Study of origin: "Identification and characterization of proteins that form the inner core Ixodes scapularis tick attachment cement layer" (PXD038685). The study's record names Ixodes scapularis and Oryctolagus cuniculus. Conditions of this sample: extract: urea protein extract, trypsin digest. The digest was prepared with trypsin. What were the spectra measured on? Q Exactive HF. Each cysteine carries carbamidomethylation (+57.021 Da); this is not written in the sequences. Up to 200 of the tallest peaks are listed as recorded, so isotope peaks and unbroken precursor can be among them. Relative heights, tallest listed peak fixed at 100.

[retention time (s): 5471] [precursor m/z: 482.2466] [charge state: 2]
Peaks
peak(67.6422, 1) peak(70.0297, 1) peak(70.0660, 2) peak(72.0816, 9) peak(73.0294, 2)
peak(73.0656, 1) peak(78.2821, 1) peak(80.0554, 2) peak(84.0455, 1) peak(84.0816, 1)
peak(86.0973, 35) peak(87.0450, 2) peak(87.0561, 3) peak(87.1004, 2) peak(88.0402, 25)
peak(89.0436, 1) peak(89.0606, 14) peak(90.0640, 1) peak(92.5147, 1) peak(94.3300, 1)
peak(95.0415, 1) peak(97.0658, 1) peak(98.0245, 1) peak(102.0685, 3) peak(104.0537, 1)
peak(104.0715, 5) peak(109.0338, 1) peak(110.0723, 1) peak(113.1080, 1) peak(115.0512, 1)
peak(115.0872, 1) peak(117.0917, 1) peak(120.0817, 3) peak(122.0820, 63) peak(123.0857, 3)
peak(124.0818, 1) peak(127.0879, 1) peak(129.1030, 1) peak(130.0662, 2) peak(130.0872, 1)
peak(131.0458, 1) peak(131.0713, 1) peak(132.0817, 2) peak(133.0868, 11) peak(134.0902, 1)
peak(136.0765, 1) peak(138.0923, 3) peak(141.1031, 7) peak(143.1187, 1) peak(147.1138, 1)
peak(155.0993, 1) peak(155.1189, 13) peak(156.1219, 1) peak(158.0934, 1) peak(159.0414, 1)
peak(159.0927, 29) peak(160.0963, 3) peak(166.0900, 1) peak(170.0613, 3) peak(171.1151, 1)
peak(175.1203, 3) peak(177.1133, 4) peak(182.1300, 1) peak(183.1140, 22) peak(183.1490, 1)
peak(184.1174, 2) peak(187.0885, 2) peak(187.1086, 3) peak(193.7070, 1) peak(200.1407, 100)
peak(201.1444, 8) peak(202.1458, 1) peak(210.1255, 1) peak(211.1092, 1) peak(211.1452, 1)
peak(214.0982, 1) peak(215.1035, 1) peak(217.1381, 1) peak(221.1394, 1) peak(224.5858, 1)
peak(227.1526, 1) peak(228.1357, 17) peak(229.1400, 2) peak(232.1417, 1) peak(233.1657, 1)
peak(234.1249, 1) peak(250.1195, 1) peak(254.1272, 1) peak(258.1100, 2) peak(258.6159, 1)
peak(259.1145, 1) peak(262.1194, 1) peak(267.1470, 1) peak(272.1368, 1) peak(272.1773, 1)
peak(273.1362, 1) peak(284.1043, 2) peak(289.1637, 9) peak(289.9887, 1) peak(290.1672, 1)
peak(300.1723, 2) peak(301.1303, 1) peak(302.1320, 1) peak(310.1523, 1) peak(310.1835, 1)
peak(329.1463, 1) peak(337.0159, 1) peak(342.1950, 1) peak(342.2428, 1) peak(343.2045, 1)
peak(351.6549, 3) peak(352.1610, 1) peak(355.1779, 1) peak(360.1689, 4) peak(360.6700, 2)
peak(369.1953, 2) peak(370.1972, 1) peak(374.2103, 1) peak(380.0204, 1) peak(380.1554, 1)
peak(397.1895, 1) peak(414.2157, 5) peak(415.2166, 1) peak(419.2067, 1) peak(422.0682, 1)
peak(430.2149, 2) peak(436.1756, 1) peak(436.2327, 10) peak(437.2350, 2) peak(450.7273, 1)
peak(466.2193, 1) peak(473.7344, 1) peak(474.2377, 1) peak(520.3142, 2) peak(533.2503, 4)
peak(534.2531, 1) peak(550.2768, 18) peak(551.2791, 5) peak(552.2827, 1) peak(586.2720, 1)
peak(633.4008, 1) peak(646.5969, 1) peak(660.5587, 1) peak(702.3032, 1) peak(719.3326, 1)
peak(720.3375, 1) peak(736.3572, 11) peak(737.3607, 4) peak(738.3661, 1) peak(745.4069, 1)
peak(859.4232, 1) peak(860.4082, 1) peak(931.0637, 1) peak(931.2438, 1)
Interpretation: NLWNFGGR 0.99
PTMs: none
Chemical formula: C44H62N14O11
Precursor mass error: +6.6 ppm
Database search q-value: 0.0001
Protein: Hemelipoglycoprotein, putative (IscW_ISCW012423, B7QGE2)
Residues whose order the peaks leave open: N1-L2
Peaks accounted for: y1 at 175.12 | y2 at 232.14 | y3 at 289.16 | y4 at 436.23 | y5 at 550.28 | y6 at 736.36 | b2 at 228.14 | b3 at 414.22 | y1-NH3 at 158.09 | y3-NH3 at 272.14 | y4-NH3 at 419.21 | y5-NH3 at 533.25 | y6-NH3 at 719.33 | y6-NH3++ at 360.17 | b2-H2O at 210.13 | b2-NH3 at 211.11 | b3-NH3 at 397.19 | a1 at 87.06 | a2 at 200.14 | precursor-NH3++ at 473.73 | int GG at 115.05 | int NF-CO at 234.12 | int NF at 262.12 | int LW-CO at 272.18 | int WN-CO at 273.14 | int LW at 300.17 | int WN at 301.13 | L/I immonium at 86.10 | F immonium at 120.08 | W immonium at 159.09 | L/I immonium iso1 at 87.10 | W immonium iso1 at 160.10 | a2 iso1 at 201.14 | a2 iso2 at 202.15 | b2 iso1 at 229.14 | y3 iso1 at 290.17 | int WN iso1 at 302.13 | y6-NH3++ iso1 at 360.67 | b3 iso1 at 415.22 | y4 iso1 at 437.24 | precursor-NH3++ iso1 at 474.24 | y5-NH3 iso1 at 534.25 | y5 iso1 at 551.28 | y5 iso2 at 552.28 | y6-NH3 iso1 at 720.34 | y6 iso1 at 737.36 | y6 iso2 at 738.37